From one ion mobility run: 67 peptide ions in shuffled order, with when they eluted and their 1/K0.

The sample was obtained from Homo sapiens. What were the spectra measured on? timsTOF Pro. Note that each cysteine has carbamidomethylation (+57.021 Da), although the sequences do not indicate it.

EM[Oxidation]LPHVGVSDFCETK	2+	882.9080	28.3	1.103
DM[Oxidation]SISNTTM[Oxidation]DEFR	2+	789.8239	22.5	1.015
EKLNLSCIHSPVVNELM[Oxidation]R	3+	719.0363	31.6	0.867
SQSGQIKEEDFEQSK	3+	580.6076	13.7	0.829
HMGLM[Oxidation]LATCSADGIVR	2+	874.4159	30.2	1.098
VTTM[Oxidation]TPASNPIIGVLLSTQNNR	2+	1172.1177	50.6	1.273
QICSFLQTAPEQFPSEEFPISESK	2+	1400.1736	48.4	1.362
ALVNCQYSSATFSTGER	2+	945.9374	27.2	1.106
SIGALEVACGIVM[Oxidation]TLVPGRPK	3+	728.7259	54.8	0.968
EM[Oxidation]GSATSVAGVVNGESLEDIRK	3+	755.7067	30.6	0.997
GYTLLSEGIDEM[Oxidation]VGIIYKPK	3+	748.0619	43.5	0.991
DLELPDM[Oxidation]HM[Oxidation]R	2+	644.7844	20.0	0.926
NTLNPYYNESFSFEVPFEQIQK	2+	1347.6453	52.0	1.344
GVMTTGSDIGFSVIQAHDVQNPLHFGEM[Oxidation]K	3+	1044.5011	42.9	1.112
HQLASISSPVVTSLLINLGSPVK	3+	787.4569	53.1	1.049
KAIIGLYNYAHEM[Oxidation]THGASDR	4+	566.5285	19.9	0.884
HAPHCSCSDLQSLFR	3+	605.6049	24.4	0.818
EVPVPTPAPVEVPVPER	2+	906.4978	38.7	1.096
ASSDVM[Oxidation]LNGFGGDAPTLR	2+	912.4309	33.8	1.091
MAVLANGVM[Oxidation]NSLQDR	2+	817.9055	29.4	1.053
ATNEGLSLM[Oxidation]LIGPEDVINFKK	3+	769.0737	47.1	0.918
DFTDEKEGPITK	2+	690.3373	17.3	0.963
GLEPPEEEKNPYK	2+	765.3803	16.9	0.997
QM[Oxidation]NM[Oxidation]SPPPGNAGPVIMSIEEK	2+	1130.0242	33.5	1.198
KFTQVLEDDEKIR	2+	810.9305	20.9	1.054
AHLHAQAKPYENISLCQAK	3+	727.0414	16.5	0.927
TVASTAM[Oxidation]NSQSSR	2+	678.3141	8.0	0.926
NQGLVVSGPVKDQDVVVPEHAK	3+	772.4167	24.9	1.032
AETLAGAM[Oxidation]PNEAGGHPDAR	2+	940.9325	13.5	1.092
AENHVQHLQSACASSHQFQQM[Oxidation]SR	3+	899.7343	11.5	1.039
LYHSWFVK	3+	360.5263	25.3	0.718
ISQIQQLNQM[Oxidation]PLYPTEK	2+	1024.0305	31.4	1.179
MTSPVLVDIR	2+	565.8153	29.1	0.893
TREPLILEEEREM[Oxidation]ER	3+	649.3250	19.8	0.919
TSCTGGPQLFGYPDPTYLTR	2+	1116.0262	43.7	1.230
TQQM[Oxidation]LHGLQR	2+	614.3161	10.4	0.935
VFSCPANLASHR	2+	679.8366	18.2	0.991
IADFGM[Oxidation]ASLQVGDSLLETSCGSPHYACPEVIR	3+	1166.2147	45.8	1.201
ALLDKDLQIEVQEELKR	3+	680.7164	37.1	0.941
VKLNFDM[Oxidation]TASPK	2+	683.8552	19.7	0.992
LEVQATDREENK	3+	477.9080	10.5	0.763
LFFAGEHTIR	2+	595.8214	25.4	0.956
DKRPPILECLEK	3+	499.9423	25.3	0.826
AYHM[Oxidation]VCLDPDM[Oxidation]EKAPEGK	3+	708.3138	16.6	0.933
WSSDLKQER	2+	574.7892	11.9	0.910
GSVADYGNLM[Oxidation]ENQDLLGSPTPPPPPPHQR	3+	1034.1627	32.8	1.021
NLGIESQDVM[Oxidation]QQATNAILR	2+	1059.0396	37.1	1.201
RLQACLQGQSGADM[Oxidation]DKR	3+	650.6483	10.5	0.907
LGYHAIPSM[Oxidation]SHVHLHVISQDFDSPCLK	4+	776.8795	30.1	0.960
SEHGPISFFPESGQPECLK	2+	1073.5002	35.0	1.163
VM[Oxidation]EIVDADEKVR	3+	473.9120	17.0	0.831
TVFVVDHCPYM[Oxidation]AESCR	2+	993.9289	23.9	1.161
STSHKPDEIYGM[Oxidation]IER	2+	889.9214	16.5	1.080
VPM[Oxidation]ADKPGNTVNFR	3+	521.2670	16.6	0.857
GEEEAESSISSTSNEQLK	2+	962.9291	19.1	1.113
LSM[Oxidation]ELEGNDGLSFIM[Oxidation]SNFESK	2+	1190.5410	45.3	1.250
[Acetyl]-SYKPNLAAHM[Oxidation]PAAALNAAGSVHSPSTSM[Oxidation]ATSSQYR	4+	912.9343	26.8	1.041
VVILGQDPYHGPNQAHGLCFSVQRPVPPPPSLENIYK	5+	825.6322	41.1	1.089
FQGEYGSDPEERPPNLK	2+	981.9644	21.0	1.109
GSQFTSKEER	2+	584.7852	9.1	0.919
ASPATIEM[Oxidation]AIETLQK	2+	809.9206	42.5	1.055
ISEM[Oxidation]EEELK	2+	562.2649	14.1	0.894
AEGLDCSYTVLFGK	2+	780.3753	40.8	1.037
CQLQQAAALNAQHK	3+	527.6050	14.6	0.836
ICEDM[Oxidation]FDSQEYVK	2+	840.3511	26.4	1.076
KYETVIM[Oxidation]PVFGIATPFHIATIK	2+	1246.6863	47.3	1.338
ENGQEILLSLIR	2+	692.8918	50.3	0.933